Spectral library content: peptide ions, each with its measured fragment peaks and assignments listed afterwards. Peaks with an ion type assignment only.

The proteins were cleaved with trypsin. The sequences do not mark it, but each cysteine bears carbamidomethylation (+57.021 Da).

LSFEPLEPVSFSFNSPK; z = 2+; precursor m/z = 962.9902
120.081[36] "Imm-F"
129.102[9] "y1-H2O"
169.133[5] "int PV-CO"
173.128[5] "a2"
183.112[5] "b2-H2O"
183.149[17] "int PL-CO"
197.128[5] "int PV"
201.123[12] "b2"
207.112[4] "int SF-CO"
211.143[25] "int PL"
215.138[5] "int LE-CO"
235.107[9] "int SF"
243.133[9] "int LE"
244.165[7] "y2"
249.122[5] "int FE-CO"
277.117[16] "int FE"
330.181[22] "b3-H2O"
340.186[35] "int EPL"
348.191[6] "b3"
364.149[11] "int SFE"
445.239[5] "y4"
449.239[7] "a4"
477.233[7] "b4"
574.285[5] "b5"
592.305[5] "y5"
679.338[12] "y6"
724.871[14] "y13++"
826.407[5] "y7"
913.439[18] "y8"
1092.536[5] "y10-NH3"
1109.559[100] "y10"
1220.595[5] "y11-H2O"
1238.604[18] "y11"
1351.690[8] "y12"
1448.738[54] "y13"
Assignment confidence: 99%

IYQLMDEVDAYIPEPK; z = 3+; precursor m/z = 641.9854
101.071[5] "Imm-Q"
129.102[9] "y1-H2O"
136.075[52] "Imm-Y"
147.113[8] "y1"
199.107[7] "int PE-CO"
207.112[5] "int AY-CO"
215.102[6] "int VD"
226.155[12] "y2-H2O"
227.102[13] "int PE"
235.107[7] "int AY"
244.165[95] "y2"
245.076[14] "int DE"
247.074[5] "int MD"
249.159[28] "a2"
277.154[10] "b2"
292.129[12] "int YQ"
344.145[6] "int DEV"
350.134[11] "int DAY"
355.196[8] "y3-H2O"
376.116[7] "int MDE"
405.212[36] "b3"
470.260[100] "y4"
518.296[12] "b4"
536.253[5] "int YQLM"
583.343[27] "y5"
649.337[5] "b5"
746.406[20] "y6"
764.362[7] "b6"
817.441[16] "y7"
893.402[8] "b7"
932.471[26] "y8"
Assignment confidence: 99%

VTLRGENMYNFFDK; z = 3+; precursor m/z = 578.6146
102.055[12] "Imm-E"
104.053[17] "Imm-M"
120.081[60] "Imm-F"
129.102[39] "y1-H2O"
130.086[17] "y1-NH3"
136.075[100] "Imm-Y"
147.113[32] "y1"
173.128[21] "a2"
201.123[14] "b2"
215.139[10] "int TL"
262.139[34] "y2"
278.113[16] "int YN"
409.208[30] "y3"
556.276[26] "y4"
656.372[15] "b6"
670.318[32] "y5"
770.414[63] "b7"
817.882[26] "y13++"
833.382[28] "y6"
873.458[20] "a8"
901.454[26] "b8"
Assignment confidence: 99%

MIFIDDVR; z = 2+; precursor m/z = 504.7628
104.053[13] "Imm-M"
120.081[19] "Imm-F"
158.092[3] "y1-NH3"
175.119[14] "y1"
217.137[100] "a2"
233.165[15] "int IF-CO"
245.131[17] "b2"
257.161[4] "y2-NH3"
261.160[6] "int IF"
274.187[73] "y2"
389.214[12] "y3"
392.200[4] "b3"
487.214[2] "y4-NH3"
491.212[4] "int FIDD"
617.324[22] "y5"
747.365[2] "y6-NH3"
764.392[83] "y6"
877.477[9] "y7"
Assignment confidence: 99%

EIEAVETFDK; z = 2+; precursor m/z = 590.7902
102.055[24] "a1"
120.081[18] "Imm-F"
129.102[26] "y1-H2O"
130.086[14] "y1-NH3"
147.113[26] "y1"
201.087[12] "int EA"
201.123[7] "int VE-CO"
215.139[100] "a2"
225.123[27] "b2-H2O"
229.118[7] "int VE"
243.133[16] "b2"
262.139[25] "y2"
300.155[6] "int EAV"
354.165[37] "b3-H2O"
409.208[23] "y3"
425.202[12] "b4-H2O"
510.254[39] "y4"
621.286[21] "y5-H2O"
639.297[36] "y5"
738.366[28] "y6"
809.403[30] "y7"
920.433[15] "y8-H2O"
938.443[31] "y8"
Assignment confidence: 99%